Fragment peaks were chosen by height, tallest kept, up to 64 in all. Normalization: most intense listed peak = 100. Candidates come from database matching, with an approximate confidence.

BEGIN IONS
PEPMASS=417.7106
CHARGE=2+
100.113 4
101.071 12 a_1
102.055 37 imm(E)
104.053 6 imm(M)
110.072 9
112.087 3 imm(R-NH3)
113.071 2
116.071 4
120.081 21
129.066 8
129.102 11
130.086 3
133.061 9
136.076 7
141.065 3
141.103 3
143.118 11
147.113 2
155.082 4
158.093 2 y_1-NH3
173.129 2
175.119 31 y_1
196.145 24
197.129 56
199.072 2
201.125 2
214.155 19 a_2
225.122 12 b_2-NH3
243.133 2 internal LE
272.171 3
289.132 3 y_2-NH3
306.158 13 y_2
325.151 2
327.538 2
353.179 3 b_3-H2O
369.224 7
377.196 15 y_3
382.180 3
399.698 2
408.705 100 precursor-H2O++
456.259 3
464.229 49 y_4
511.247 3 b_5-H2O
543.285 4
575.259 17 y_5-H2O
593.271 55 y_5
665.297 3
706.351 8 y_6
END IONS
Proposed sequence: QLESAMR (0.99)
Molecular formula: C33H59N11O12S; Calculated mass: 833.4065 Da; Matched intensity: 64%; Backbone bonds with an ion: 6 of 6; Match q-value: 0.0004; From protein: Delayed-rectifier potassium channel regulatory subunit KCNS2 (Kcns2, O35174); Position in protein: 422-428; Neutral mass: 833.407 Da; Order taken from the database: none

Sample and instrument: Sample species: Mus musculus. Digestion was done with trypsin. The instrument used was Q Exactive.